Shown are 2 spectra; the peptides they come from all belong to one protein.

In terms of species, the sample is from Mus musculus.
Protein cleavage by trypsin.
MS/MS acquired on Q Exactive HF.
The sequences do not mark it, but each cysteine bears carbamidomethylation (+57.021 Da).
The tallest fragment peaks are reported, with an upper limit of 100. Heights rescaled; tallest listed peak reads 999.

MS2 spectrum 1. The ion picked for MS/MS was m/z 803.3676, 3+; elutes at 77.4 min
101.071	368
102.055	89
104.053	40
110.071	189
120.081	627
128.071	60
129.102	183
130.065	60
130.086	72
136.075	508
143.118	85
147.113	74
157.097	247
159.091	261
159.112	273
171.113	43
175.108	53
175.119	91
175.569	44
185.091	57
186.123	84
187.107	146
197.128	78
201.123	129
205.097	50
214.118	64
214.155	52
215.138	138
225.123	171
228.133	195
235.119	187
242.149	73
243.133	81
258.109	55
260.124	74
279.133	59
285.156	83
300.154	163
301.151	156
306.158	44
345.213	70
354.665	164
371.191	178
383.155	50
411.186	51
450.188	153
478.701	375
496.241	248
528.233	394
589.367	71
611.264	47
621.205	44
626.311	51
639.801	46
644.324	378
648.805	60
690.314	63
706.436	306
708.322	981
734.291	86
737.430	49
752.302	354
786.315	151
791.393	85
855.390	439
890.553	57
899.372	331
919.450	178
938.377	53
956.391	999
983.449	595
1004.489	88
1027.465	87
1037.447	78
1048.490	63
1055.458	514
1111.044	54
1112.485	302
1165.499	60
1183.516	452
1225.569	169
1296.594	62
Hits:
#1 HPCEDIFGVQLEGAFPDTM[Oxidation]TK	confident, 99%
Ions assigned: 101.07 immonium Q | 102.06 immonium E | 104.05 immonium M | 110.07 immonium H | 120.08 immonium F | 129.10 y1-H2O+ | 130.09 y1-NH3+ | 147.11 y1+ | 157.10 internal-GV | 205.10 internal-FG | 214.16 internal-QL-CO | 215.14 internal-LE-CO | 225.12 internal-LE-H2O | 228.13 internal-VQ | 235.12 b2+ | 242.15 internal-QL | 243.13 internal-LE | 258.11 internal-EGA | 285.16 internal-GVQ | 300.15 internal-LEG | 354.67 y6++ | 371.19 internal-QLE | 450.19 b7++ | 478.70 b8++ | 496.24 y4+ | 528.23 b9++ | 611.26 y5+ | 621.21 b5-H2O+ | 639.80 b11-H2O++ | 644.32 y6-CH4SO+ | 648.81 b11++ | 690.31 y6-H2O+ | 708.32 y6+ | 734.29 b6-H2O+ | 752.30 b6+ | 791.39 y7-CH4SO+ | 855.39 y7+ | 899.37 b7+ | 919.45 y9-CH4SO+ | 938.38 b8-H2O+ | 956.39 b8+ | 983.45 y9+ | 1027.47 a9+ | 1037.45 b9-H2O+ | 1048.49 y10-CH4SO+ | 1055.46 b9+ | 1112.49 y10+ | 1165.50 b10-H2O+ | 1183.52 b10+ | 1225.57 y11+ | 1296.59 b11+

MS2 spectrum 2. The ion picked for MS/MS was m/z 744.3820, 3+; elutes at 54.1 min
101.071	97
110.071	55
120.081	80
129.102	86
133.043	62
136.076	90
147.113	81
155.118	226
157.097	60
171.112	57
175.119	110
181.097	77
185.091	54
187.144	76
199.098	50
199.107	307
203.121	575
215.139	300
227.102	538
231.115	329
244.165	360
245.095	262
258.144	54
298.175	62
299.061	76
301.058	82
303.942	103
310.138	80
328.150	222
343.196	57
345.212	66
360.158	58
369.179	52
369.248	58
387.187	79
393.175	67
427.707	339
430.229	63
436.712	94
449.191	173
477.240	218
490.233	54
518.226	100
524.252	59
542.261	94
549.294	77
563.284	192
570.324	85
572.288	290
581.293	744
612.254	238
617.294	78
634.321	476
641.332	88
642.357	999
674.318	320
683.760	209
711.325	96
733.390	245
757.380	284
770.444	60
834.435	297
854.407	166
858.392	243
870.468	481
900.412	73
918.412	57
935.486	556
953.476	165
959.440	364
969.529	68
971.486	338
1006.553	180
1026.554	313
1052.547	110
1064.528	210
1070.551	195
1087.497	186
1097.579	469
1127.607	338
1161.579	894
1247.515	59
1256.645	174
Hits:
#1 LTQSPM[Oxidation]PTVVPETTVAM[Oxidation]ATPK	confident, 99%
Ions assigned: 101.07 immonium Q | 129.10 y1-H2O+ | 147.11 y1+ | 187.14 a2+ | 215.14 b2+ | 244.17 y2+ | 298.18 internal-PTV | 310.14 internal-PET-H2O | 328.15 internal-PET | 343.20 b3+ | 345.21 y3+ | 430.23 b4+ | 524.25 y10-NH3++ | 542.26 internal-PM[Oxidation]PTV | 549.29 y11-CH4SO++ | 563.28 y5+ | 570.32 y6-CH4SO+ | 572.29 y11-H2O++ | 581.29 y11++ | 617.29 y6-NH3+ | 634.32 y6+ | 641.33 internal-PM[Oxidation]PTVV | 674.32 b6+ | 733.39 y7+ | 770.44 y8-CH4SO+ | 834.44 y8+ | 854.41 b8-H2O+ | 935.49 y9+ | 953.48 b9-H2O+ | 971.49 b9+ | 1006.55 b10-CH4SO+ | 1052.55 b10-H2O+ | 1064.53 y10+ | 1070.55 b10+ | 1097.58 y11-CH4SO+ | 1161.58 y11+

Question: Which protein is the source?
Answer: tRNA-dihydrouridine(47) synthase [NAD(P)(+)]-like (Dus3l, Q91XI1).

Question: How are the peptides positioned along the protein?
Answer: LTQSPMPTVVPETTVAMATPK (224-244), HPCEDIFGVQLEGAFPDTMTK (343-363).

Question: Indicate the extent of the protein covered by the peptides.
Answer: Coverage: 42 of 637 residues, 7%.